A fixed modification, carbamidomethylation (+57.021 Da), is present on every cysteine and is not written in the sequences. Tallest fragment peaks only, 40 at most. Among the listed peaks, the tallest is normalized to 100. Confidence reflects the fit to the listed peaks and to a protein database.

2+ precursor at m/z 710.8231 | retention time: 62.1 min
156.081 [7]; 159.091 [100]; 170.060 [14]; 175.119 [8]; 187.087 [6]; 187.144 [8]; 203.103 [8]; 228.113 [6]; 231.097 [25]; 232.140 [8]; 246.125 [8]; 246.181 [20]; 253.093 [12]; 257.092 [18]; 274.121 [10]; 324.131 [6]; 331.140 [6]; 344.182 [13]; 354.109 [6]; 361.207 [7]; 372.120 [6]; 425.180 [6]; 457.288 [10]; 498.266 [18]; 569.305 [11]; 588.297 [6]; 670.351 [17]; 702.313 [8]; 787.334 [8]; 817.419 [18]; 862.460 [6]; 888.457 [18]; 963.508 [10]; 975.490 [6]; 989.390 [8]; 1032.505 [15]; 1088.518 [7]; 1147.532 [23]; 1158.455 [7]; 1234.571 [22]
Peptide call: WSDGSAFTAHDVK
Chance of being right: 0.90
Elemental formula: C63H89N17O21
Calculated mass: 1419.6419 Da
Mass error: -7.2 ppm
Explained intensity: 64%
From protein: Peptide/opine/nickel uptake family ABC transporter, periplasmic substrate-binding protein (SPO2814, Q5LPN4)
Species: Ruegeria pomeroyi
Stretches of unproven order: V12-K13
Assigned peaks: immonium W = 159.091, a2 = 246.125, y2 = 246.181, int HD = 253.093, b2 = 274.121, int AHD = 324.131, y3-NH3 = 344.182, y3 = 361.207, int TAHD = 425.180, y4 = 498.266, y5 = 569.305, y6 = 670.351, precursor-NH3²⁺ = 702.313, y7 = 817.419, y8 = 888.457, y9 = 975.490, y10 = 1032.505, y11 = 1147.532, y12 = 1234.571

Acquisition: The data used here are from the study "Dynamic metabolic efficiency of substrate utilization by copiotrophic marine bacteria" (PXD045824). Organisms in this study: Alteromonas macleodii and Ruegeria pomeroyi DSS-3. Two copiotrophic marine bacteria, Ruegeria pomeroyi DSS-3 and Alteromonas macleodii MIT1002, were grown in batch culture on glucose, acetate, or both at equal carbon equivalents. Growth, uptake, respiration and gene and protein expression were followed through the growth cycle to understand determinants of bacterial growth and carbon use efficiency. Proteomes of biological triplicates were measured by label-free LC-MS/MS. Conditions of this sample: strain: DSS-3; material: cells; medium: acetate. Protein digestion was performed with trypsin. Instrument = Orbitrap Fusion.